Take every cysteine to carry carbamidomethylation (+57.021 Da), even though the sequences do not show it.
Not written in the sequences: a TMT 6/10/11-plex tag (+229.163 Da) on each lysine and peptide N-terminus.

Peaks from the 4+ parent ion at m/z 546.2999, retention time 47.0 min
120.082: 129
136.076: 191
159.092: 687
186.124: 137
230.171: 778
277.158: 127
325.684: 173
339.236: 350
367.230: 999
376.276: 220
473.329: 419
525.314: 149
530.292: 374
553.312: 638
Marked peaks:
y1	376.276
y2	473.329
y7++	530.292
b1	367.230
b2	553.312
b2++	277.158
b3++	325.684
a1	339.236
a2	525.314
immonium F	120.082
immonium W	159.092
tag ion	230.171
Sequences that fit:
#1 HWPFNVINDNSRPK | 90%
PTMs: only the fixed ones | Monoisotopic mass: 2181.1849 Da | Precursor mass error: -6.6 ppm | Explained intensity: 94% | Backbone bonds with an ion: 6 of 13 | From protein: Heat shock cognate 71 kDa protein (hspa8, Q90473) | Residues: 89-102 | Observed mass: 2181.170 Da | Stretches of unproven order: F4-I7, N8-R12

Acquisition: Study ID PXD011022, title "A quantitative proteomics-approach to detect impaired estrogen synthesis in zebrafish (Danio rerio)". Organism(s): Danio rerio. Sample details: material: testis; time: 21 days exposure. The proteins had been digested by trypsin. Mass spectrometer used: Q Exactive.